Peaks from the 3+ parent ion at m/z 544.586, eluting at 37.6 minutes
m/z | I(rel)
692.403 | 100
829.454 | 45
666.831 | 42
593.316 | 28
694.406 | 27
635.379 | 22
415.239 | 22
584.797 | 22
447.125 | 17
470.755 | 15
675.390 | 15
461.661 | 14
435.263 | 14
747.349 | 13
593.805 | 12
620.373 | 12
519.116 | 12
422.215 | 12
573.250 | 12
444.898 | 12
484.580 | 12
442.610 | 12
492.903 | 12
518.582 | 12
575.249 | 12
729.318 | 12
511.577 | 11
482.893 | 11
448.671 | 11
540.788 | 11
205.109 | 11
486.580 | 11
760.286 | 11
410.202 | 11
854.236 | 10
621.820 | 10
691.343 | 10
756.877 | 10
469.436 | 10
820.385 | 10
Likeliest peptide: GE(-18.01)MM(+15.99)DLQHGSLFLR, probability 85%
Modified residues: dehydration on E2 and oxidation on M4 | Intensity explained: 49% | Precursor neutral mass: 1630.736 Da | Order taken from the database: G1-M3, D5-Q7, S10-L11, F12-L13
Annotation:
415.239 y7 2+
435.263 y3
447.125 b4
470.755 y8-NH3 2+
584.797 y10-NH3 2+
593.316 y10 2+
635.379 y5
666.831 y11 2+
692.403 y6
729.318 b13 2+
829.454 y7

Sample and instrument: Sample conditions: organism: Macaca fascicularis; material: sperm. The proteins underwent trypsin digestion. What were the spectra measured on? timsTOF Pro.